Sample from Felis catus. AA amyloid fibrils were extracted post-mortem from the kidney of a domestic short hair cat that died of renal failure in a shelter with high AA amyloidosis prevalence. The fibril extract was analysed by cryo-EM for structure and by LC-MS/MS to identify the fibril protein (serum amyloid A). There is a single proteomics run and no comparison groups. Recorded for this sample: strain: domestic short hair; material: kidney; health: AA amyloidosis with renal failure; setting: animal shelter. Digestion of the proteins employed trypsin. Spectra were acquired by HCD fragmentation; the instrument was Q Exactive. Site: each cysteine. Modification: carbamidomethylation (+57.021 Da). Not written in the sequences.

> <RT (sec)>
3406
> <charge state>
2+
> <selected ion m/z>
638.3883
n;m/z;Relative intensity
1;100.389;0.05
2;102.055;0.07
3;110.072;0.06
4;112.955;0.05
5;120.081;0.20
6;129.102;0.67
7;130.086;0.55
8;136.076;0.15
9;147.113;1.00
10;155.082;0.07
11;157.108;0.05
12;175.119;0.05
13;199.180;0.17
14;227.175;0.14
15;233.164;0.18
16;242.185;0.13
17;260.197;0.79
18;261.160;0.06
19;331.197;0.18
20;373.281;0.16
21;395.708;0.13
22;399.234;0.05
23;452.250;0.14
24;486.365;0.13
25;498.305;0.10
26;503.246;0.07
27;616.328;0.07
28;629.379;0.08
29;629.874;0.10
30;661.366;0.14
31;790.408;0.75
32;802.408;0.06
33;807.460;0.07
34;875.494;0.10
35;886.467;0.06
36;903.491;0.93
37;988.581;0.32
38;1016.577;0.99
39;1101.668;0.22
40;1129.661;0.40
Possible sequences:
1) RLEVYELLLK [0.99]
Modified residues: none
Formula: C60H102N14O16
Calculated monoisotopic mass: 1274.7598 Da
Error: +1.7 ppm
Share of listed intensity explained: 87%
Backbone bonds with an ion: 7 of 9
Observed mass: 1274.762 Da
Order not fixed by the main ion series: R1-E3
Annotation: 102.055 imm E | 129.102 y1-H2O | 130.086 y1-NH3 | 136.076 imm Y | 147.113 y1 | 199.180 int(LL-CO) | 227.175 int(LL) | 242.185 y2-H2O | 260.197 y2 | 373.281 y3 | 395.708 b6^2+ | 399.234 b3 | 452.250 b7^2+ | 486.365 y4 | 498.305 b4 | 629.379 precursor-H2O^2+ | 629.874 precursor-NH3^2+ | 661.366 b5 | 790.408 b6 | 875.494 a7 | 886.467 b7-NH3 | 903.491 b7 | 988.581 a8 | 1016.577 b8 | 1101.668 a9 | 1129.661 b9
Further peaks fit a co-eluting peptide: IFNTWLGDPSK/2 at m/z 639.33, with 261.160 b2 | 331.197 y3 | 503.246 y5 | 616.328 y6 | 802.408 y7